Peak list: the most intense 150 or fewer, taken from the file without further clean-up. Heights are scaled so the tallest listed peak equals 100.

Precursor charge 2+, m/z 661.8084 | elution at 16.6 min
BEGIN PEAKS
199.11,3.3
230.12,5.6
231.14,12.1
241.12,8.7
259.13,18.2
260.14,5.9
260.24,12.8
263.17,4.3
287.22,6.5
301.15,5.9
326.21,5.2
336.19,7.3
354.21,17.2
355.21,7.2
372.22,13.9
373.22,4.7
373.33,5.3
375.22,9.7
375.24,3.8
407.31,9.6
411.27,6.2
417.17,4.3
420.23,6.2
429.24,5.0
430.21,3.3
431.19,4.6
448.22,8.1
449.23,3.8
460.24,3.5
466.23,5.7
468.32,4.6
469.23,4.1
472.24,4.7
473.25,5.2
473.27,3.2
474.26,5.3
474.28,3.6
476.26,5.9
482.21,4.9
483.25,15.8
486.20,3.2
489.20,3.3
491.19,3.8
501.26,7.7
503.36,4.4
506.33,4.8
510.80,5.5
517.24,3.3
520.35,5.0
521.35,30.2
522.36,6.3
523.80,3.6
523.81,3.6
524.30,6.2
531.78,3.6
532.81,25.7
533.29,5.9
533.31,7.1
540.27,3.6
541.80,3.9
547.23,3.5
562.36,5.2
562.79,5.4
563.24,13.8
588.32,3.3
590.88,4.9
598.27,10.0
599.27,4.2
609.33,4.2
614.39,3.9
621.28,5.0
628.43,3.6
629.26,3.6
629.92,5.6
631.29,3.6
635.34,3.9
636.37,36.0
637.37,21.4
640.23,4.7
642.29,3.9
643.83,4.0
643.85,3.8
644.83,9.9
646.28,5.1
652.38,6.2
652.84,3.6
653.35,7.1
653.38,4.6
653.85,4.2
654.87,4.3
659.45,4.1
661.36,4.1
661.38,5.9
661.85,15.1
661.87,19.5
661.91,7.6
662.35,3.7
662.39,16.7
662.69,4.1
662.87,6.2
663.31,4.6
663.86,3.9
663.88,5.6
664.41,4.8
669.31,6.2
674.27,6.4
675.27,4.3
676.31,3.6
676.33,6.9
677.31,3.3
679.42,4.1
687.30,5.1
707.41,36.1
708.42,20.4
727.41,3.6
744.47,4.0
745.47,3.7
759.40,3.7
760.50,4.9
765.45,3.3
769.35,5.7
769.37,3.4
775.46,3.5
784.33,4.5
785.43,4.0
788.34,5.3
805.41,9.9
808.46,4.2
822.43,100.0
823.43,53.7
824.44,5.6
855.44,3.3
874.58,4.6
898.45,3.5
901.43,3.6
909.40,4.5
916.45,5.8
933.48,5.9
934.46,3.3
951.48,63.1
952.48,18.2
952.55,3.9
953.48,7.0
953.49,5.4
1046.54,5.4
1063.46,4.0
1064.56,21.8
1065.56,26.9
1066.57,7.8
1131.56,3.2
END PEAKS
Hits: {"EELEDADNFLK": 0.99}
Mass error: -1.2 ppm; Explained intensity: 48%; Source protein: Dolichyl-phosphate-mannose--protein mannosyltransferase 3 (PMT3, P47190); Species: Saccharomyces cerevisiae; Residues the ladder does not order: L10-K11
Peak identities:
- y7+, 822.43
- y8+, 951.48
- y7+ 13C, 823.43
- y6+, 707.41
- y5+, 636.37
- y4+, 521.35
- y9++, 532.81
- y9+, 1064.56
- y6+ 13C, 708.42
- b2+, 259.13
- y8+ 13C, 952.48
- b3-H2O+, 354.21
- b4-H2O+, 483.25
- b3+, 372.22
- y2+, 260.24
- a2+, 231.14
- b5-H2O+, 598.27
- y7-NH3+, 805.41
- y3+, 407.31
- b2-H2O+, 241.12
- b4+, 501.26
- y4+ 13C, 522.36
- b6-H2O+, 669.31
- y8-H2O+, 933.48
- b8+, 916.45
- a4+, 473.25
- b6+, 687.30
- b3+ 13C, 373.22
- b7-H2O+, 784.33
- y4-H2O+, 503.36
- b5-H2O+ 13C, 599.27
- b9+, 1063.46

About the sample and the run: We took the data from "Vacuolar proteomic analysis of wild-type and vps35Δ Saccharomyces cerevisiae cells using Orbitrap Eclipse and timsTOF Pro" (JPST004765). The biological source of the sample is Saccharomyces cerevisiae. Vacuoles isolated from stationary-phase yeast cells; label-free LC-MS/MS acquired on Orbitrap Eclipse and timsTOF Pro for cross-validation. Sample conditions: strain: BY4741; material: isolated vacuoles; genotype: vps35 deletion; time: stationary phase. Digestion enzyme: trypsin. Fragment tolerance: 0.5 m/z.